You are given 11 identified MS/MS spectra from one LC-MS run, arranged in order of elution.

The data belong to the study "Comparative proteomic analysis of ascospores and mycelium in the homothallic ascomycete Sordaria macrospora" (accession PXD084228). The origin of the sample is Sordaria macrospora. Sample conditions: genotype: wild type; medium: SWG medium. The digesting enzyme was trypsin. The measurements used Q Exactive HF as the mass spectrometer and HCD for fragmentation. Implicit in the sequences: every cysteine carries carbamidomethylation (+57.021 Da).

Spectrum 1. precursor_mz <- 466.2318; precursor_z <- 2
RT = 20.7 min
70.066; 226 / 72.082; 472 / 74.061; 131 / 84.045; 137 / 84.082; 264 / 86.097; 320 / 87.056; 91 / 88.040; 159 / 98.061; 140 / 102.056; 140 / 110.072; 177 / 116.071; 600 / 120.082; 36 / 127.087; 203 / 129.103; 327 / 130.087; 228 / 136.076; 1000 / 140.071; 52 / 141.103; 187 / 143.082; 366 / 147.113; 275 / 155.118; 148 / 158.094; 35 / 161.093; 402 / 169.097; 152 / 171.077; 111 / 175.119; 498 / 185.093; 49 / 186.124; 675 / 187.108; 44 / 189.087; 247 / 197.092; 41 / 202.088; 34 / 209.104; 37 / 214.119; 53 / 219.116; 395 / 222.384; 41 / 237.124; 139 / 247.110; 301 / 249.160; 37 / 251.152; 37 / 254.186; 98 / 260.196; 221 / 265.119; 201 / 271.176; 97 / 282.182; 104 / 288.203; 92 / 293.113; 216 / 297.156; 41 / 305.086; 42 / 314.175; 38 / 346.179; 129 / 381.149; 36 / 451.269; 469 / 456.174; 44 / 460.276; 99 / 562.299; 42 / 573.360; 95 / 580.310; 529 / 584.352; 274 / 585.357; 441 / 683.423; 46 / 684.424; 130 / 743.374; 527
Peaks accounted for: 175.12 = y1 +R, 288.20 = y2 +L, 451.27 = y3 +Y, 580.31 = y4 +E, 743.37 = y5 +Y, 189.09 = b2 +ST, 158.09 = y1-NH3, 271.18 = y2-NH3, 562.30 = y4-H2O, 171.08 = b2-H2O, 161.09 = a2, 74.06 = T immonium, 84.05 = E-H2O immonium, 86.10 = L/I immonium, 102.06 = E immonium, 136.08 = Y immonium
Best candidate: STYEYLR
ID confidence: secure, 99%

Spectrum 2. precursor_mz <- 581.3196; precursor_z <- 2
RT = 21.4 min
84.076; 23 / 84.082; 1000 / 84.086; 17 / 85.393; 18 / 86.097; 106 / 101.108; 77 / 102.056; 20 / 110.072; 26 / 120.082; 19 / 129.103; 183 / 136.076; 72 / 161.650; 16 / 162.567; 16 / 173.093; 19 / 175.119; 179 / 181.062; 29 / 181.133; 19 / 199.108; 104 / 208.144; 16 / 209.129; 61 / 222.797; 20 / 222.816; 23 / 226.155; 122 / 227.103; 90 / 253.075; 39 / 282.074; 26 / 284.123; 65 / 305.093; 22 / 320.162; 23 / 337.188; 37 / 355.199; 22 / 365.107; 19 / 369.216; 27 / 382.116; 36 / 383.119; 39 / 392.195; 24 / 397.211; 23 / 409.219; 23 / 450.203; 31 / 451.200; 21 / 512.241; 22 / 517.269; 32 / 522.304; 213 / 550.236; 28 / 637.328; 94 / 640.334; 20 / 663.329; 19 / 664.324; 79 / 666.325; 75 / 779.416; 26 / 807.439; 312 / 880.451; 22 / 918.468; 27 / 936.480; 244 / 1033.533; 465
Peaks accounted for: 175.12 = y1 +R, 409.22 = y3 +YA, 522.30 = y4 +L, 637.33 = y5 +D, 807.44 = y7 +GL, 936.48 = y8 +E, 1033.53 = y9 +P, 517.27 = y9++, 226.16 = b2 +KP, 355.20 = b3 +E, 640.33 = b6 +GLD, 392.20 = y3-NH3, 918.47 = y8-H2O, 208.14 = b2-H2O, 209.13 = b2-NH3, 337.19 = b3-H2O, 101.11 = a1, 199.11 = internal-PE-CO, 227.10 = internal-PE, 284.12 = internal-PEG, 397.21 = internal-PEGL, 84.08 = K-NH3 immonium, 86.10 = L/I immonium, 102.06 = E immonium, 136.08 = Y immonium
Best candidate: KPEGLDLYAR
ID confidence: secure, 99%

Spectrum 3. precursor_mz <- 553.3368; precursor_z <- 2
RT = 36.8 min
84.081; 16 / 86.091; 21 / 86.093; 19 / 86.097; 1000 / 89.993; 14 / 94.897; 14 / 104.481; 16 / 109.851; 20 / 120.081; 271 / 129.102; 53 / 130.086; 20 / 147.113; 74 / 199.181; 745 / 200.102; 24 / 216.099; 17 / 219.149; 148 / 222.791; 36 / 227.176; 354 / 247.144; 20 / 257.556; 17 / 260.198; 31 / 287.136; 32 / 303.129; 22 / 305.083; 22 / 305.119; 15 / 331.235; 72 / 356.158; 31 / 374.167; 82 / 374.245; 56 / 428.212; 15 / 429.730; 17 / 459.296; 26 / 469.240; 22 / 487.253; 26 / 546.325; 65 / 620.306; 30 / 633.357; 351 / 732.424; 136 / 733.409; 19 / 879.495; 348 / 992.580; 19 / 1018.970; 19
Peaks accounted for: 147.11 = y1 +K, 260.20 = y2 +I, 331.24 = y3 +A, 459.30 = y5 +GA, 546.33 = y6 +S, 633.36 = y7 +S, 732.42 = y8 +V, 879.50 = y9 +F, 992.58 = y10 +I, 227.18 = b2 +II, 374.25 = b3 +F, 129.10 = y1-H2O, 130.09 = y1-NH3, 199.18 = a2, 200.10 = internal-GAA, 216.10 = internal-SGA, 219.15 = internal-FV-CO, 247.14 = internal-FV, 287.14 = internal-SGAA, 303.13 = internal-SSGA, 84.08 = K-NH3 immonium, 86.10 = L/I immonium, 120.08 = F immonium
Best candidate: IIFVSSGAAIK
ID confidence: secure, 99%

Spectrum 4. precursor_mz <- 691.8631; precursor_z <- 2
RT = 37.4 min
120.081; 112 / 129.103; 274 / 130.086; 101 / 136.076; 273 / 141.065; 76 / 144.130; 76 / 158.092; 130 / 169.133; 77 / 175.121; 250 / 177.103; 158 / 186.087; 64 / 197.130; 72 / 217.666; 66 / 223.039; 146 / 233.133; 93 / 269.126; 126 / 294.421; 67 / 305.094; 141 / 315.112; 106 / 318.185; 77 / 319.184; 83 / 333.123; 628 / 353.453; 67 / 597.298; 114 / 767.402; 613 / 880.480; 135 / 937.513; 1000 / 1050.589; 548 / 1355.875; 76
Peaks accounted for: 175.12 = y1 +R, 597.30 = y5, 767.40 = y7 +GI, 880.48 = y8 +I, 937.51 = y9 +G, 1050.59 = y10 +I, 186.09 = b2 +NA, 333.12 = b3 +M[+15.9949], 269.13 = b3-CH4SO, 315.11 = b3-H2O, 158.09 = a2, 136.08 = Y immonium
Best candidate: NAM[+15.9949]IGIGITTGYR
ID confidence: secure, 99%

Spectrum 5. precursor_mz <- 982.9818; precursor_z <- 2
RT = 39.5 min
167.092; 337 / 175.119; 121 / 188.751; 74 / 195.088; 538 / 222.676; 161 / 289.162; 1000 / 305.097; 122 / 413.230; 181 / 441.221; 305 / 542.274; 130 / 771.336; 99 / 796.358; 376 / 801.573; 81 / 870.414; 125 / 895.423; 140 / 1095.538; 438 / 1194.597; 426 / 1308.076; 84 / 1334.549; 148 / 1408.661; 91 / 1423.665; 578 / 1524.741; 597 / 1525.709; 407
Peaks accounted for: 175.12 = y1 +R, 289.16 = y2 +N, 796.36 = y7, 895.42 = y8 +V, 1095.54 = y10 +LS, 1194.60 = y11 +V, 1423.67 = y13 +ND, 1524.74 = y14 +T, 441.22 = b4, 542.27 = b5 +T, 771.34 = b7 +ND, 870.41 = b8 +V, 413.23 = a4, 167.09 = internal-GH-CO, 195.09 = internal-GH
Best candidate: FVGHTNDVLSVSFSADNR
ID confidence: probable, 90%

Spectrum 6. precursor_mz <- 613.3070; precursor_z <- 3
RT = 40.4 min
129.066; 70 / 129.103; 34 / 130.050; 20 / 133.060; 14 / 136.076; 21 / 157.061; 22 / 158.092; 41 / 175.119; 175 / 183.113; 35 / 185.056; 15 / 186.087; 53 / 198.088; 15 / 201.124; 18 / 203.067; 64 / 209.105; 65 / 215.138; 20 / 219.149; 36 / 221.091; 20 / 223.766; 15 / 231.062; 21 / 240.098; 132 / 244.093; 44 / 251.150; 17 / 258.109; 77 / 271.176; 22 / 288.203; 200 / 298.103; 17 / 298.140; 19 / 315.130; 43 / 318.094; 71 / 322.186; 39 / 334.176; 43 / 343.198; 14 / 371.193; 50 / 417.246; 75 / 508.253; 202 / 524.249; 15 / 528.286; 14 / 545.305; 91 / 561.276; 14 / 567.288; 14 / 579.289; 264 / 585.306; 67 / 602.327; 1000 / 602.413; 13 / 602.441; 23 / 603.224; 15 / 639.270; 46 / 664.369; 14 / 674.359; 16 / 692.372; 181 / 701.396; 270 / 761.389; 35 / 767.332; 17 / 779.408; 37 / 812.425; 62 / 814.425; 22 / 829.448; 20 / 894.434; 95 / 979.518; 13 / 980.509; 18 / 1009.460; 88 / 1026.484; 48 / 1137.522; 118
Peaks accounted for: 175.12 = y1 +R, 288.20 = y2 +L, 417.25 = y3 +E, 545.31 = y4 +Q, 602.33 = y5 +G, 701.40 = y6 +V, 829.45 = y7 +Q, 130.05 = b1 +[+42.0106]-S, 258.11 = b2 +Q, 371.19 = b3 +I, 508.25 = b4 +H, 579.29 = b5 +A, 692.37 = b6 +L, 779.41 = b7 +S, 894.43 = b8 +D, 1009.46 = b9 +D, 1137.52 = b10 +Q, 158.09 = y1-NH3, 271.18 = y2-NH3, 585.31 = y5-NH3, 812.43 = y7-NH3, 240.10 = b2-H2O, 561.28 = b5-H2O, 674.36 = b6-H2O, 761.39 = b7-H2O, 343.20 = a3, 183.11 = internal-LS-H2O, 185.06 = internal-SD-H2O, 186.09 = internal-GQ, 201.12 = internal-LS, 203.07 = internal-SD, 209.11 = internal-HA, 231.06 = internal-DD, 244.09 = internal-DQ, 251.15 = internal-IH, 315.13 = internal-GQE, 318.09 = internal-SDD, 322.19 = internal-IHA
Best candidate: [+42.0106]-SQIHALSDDQVGQELR
ID confidence: secure, 99%

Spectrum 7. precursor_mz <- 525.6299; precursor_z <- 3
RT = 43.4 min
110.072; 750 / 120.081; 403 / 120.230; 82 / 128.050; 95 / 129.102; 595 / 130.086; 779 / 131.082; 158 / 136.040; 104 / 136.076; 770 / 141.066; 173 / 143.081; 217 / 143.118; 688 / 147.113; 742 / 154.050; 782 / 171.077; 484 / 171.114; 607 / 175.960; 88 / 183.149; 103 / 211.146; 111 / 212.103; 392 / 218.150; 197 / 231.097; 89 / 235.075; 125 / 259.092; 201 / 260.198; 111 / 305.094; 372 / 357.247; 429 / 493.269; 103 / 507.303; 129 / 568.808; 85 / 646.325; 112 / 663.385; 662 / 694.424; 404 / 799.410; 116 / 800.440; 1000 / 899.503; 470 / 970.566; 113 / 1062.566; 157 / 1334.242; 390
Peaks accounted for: 147.11 = y1 +K, 218.15 = y2 +A, 493.27 = y4 +QF, 663.39 = y6 +GL, 800.44 = y7 +H, 899.50 = y8 +V, 1062.57 = y9 +Y, 171.11 = b2 +LG, 129.10 = y1-H2O, 130.09 = y1-NH3, 143.12 = a2, 110.07 = H immonium, 120.08 = F immonium, 136.08 = Y immonium
Best candidate: LGLGTAYVHGLQFAK
ID confidence: secure, 99%

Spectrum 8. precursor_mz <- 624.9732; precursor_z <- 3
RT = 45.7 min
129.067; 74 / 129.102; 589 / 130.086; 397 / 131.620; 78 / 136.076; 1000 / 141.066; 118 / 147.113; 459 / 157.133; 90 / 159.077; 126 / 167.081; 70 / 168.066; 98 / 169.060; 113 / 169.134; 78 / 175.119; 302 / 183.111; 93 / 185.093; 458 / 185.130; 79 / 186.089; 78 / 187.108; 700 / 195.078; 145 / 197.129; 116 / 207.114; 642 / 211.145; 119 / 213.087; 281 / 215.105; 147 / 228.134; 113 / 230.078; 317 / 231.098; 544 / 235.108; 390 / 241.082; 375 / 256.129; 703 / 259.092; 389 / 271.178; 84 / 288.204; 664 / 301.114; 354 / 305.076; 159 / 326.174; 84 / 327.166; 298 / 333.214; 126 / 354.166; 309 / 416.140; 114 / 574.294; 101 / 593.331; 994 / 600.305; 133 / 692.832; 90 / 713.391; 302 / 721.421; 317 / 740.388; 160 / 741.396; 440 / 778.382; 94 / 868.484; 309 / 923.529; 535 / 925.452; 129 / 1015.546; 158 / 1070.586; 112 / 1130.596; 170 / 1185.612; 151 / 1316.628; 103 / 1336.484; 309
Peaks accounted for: 147.11 = y1 +K, 333.21 = y3 +SV, 593.33 = y5 +PY, 721.42 = y6 +K, 868.48 = y7 +F, 1015.55 = y8 +F, 1130.60 = y9 +D, 1316.63 = y11 +DA, 259.09 = b2 +EE, 129.10 = y1-H2O, 130.09 = y1-NH3, 241.08 = b2-H2O, 354.17 = b3-H2O, 231.10 = a2, 301.11 = internal-AND, 416.14 = internal-NDAD, 136.08 = Y immonium
Best candidate: EELANDADFFKPYSVK
ID confidence: secure, 99%

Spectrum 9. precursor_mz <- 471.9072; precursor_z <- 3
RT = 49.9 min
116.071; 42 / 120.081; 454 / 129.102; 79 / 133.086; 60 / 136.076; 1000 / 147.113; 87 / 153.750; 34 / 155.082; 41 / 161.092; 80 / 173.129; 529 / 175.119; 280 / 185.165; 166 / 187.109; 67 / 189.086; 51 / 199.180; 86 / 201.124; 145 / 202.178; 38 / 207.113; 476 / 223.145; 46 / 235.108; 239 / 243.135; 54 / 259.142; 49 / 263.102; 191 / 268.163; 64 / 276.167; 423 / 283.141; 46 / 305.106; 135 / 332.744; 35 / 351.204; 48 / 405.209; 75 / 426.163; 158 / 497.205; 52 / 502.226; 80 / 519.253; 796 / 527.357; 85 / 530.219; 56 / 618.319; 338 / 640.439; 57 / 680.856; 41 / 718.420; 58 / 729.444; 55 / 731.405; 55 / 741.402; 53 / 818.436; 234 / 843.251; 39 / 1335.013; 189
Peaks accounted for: 175.12 = y1 +R, 276.17 = y2 +T, 405.21 = y3 +E, 519.25 = y4 +N, 618.32 = y5 +V, 731.41 = y6 +L, 818.44 = y7 +S, 235.11 = b2 +AY, 497.21 = b4 +FD, 259.14 = y2-NH3, 502.23 = y4-NH3, 207.11 = a2, 173.13 = internal-SL-CO, 187.11 = internal-VS, 201.12 = internal-SL, 263.10 = internal-FD, 426.16 = internal-YFD, 120.08 = F immonium, 136.08 = Y immonium
Best candidate: AYFDVSLVNETR
ID confidence: secure, 99%

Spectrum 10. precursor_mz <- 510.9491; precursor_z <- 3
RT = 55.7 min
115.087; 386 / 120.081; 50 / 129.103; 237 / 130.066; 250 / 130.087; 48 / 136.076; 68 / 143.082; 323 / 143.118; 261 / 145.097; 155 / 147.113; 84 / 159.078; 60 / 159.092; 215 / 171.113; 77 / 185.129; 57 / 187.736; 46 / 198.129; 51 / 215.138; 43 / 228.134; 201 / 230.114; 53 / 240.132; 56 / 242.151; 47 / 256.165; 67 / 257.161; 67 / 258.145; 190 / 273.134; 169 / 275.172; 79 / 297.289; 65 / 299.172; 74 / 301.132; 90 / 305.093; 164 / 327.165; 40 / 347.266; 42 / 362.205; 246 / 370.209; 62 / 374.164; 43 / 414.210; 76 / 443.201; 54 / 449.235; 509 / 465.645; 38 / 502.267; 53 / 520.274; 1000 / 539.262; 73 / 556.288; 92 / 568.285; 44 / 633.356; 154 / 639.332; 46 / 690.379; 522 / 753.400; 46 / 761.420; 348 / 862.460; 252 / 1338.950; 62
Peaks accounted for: 147.11 = y1 +K, 275.17 = y2 +Q, 362.21 = y3 +S, 449.24 = y4 +S, 520.27 = y5 +A, 633.36 = y6 +I, 690.38 = y7 +G, 761.42 = y8 +A, 862.46 = y9 +T, 143.08 = b2 +AA, 256.17 = b3 +L, 370.21 = b4 +N, 556.29 = b5 +W, 129.10 = y1-H2O, 130.09 = y1-NH3, 257.16 = y2-H2O, 258.15 = y2-NH3, 502.27 = y5-H2O, 539.26 = b5-NH3, 753.40 = b7-NH3, 115.09 = a2, 143.12 = internal-GI-CO, 159.08 = internal-AS, 171.11 = internal-GI, 185.13 = internal-AL, 215.14 = internal-LT, 228.13 = internal-LN, 230.11 = internal-TAG, 242.15 = internal-AGI, 273.13 = internal-NW-CO, 299.17 = internal-ALN, 301.13 = internal-NW, 159.09 = W immonium
Best candidate: AALNWLTAGIASSQK
ID confidence: secure, 99%

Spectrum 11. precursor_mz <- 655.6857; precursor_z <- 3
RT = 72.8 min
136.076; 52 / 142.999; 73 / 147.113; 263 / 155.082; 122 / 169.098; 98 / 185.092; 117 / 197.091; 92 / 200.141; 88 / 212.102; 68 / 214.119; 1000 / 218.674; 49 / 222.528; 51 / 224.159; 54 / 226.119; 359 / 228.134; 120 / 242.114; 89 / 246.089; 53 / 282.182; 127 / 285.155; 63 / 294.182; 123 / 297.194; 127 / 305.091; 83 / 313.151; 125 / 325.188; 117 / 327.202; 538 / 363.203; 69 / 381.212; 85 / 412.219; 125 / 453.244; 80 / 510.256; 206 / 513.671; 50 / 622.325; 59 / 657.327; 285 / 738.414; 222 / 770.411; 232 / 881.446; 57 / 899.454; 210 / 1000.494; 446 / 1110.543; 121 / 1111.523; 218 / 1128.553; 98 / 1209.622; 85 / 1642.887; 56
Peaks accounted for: 147.11 = y1 +K, 294.18 = y2 +F, 381.21 = y3 +S, 510.26 = y4 +E, 657.33 = y5 +F, 770.41 = y6 +L, 899.45 = y7 +E, 1000.49 = y8 +T, 1128.55 = y9 +Q, 214.12 = b2 +VN, 327.20 = b3 +L, 738.41 = b8, 363.20 = y3-H2O, 881.45 = y7-H2O, 1110.54 = y9-H2O, 1111.52 = y9-NH3, 1209.62 = y10-H2O, 197.09 = b2-NH3, 155.08 = internal-PG, 185.09 = internal-SP, 200.14 = internal-NL-CO, 226.12 = internal-PGA, 228.13 = internal-NL, 242.11 = internal-SPG, 313.15 = internal-SPGA, 325.19 = internal-PGAV, 453.24 = internal-PGAVQ
Best candidate: VNLVSPGAVQTELFESFK
ID confidence: secure, 99%